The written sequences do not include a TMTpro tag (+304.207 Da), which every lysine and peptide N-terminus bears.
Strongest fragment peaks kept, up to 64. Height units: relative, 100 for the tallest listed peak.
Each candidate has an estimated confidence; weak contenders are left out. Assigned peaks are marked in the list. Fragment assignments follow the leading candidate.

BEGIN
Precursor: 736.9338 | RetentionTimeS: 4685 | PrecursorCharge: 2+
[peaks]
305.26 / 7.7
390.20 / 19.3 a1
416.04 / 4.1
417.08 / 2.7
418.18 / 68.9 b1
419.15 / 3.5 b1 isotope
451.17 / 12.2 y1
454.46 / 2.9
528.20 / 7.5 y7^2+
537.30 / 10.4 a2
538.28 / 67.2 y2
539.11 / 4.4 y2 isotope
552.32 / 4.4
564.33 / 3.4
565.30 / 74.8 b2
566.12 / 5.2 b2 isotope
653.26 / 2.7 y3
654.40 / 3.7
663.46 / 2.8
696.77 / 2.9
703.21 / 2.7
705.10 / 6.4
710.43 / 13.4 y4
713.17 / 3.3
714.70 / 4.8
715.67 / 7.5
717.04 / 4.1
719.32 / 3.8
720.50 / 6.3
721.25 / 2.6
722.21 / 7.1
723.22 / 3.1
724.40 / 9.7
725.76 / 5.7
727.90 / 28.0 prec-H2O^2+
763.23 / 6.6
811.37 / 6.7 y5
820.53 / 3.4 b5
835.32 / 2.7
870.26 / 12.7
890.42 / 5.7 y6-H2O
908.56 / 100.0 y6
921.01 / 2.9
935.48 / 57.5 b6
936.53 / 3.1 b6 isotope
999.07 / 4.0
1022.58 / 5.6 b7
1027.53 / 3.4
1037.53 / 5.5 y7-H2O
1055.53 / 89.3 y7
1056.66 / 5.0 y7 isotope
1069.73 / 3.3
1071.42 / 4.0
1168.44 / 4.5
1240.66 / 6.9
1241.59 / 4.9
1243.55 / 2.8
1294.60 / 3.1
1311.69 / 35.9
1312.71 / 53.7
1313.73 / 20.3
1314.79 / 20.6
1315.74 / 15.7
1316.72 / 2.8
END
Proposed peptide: IFPTGDSK
Probability: 0.99
Theoretical neutral mass: 1471.8532 Da
Error: -0.1 ppm
Bonds covered: 7 of 7
Protein: DNA-directed RNA polymerase II subunit RPB1 (Polr2a, P08775)
Residues: 969-976
Taxon: Mus musculus
Neutral mass: 1471.853 Da
Termini: one end was not made by the enzyme
Order taken from the database: none

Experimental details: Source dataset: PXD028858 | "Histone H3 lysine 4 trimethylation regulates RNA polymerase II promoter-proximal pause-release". Derived from Mus musculus. Recorded for this sample: strain: E14 embryonic stem cells, DPY30-mAID; material: cells; extract: immunoprecipitate; mixed conditions: vehicle (DMSO) 0 h and auxin 8 h; anti-RNA polymerase II and IgG control pull-downs. Proteolysis was carried out with trypsin. Fragmentation: CID; instrument: Orbitrap Fusion Lumos. Fragment tolerance: 0.5 m/z.